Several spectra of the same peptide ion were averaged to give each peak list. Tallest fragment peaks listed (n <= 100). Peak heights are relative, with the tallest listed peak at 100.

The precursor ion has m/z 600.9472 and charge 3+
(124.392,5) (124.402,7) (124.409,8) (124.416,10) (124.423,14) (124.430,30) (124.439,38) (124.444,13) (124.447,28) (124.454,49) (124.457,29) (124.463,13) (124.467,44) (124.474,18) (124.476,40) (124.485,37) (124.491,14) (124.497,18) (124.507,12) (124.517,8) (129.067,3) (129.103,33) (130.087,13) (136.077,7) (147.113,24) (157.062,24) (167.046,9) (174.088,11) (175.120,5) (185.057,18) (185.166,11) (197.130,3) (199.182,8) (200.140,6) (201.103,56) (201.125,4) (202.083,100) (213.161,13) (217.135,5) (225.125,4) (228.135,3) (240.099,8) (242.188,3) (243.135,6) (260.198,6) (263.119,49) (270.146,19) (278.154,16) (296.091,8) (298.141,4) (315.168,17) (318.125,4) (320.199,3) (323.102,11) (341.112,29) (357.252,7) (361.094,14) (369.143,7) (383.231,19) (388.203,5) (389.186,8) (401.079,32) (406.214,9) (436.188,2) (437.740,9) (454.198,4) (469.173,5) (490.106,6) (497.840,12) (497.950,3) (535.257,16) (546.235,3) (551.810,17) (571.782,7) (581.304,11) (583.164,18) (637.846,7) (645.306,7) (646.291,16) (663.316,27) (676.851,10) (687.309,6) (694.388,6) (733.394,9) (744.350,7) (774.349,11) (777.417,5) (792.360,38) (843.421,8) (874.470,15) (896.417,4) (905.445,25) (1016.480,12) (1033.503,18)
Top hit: MS[Phospho]N[Deamidated]IIKQLEQEQMK
Certainty: near certain, 99%
Lower-ranked matches: none close
Calculated monoisotopic mass: 1799.8199 Da
Matched intensity: 21%
Backbone bonds with an ion: 11 of 13
From protein: Large ribosomal subunit protein bL19 (rplS, P0A7K6)
Taxon: Escherichia coli
Residues the ladder does not order: M1-N3
What each peak is:
792.360	y6
129.103	y1-18
663.316	y5
905.445	y7
147.113	y1
1033.503	y8
646.291	y5-17
535.257	y4
278.154	y2
130.087	y1-17
1016.480	y8-17
774.349	y6-18
581.304	y9^2+
406.214	y3
389.186	y3-17
637.846	y10^2+
645.306	y5-18
694.388	y11^2+
388.203	y3-18

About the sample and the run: The sample is from Escherichia coli. Ions fragmented via HCD.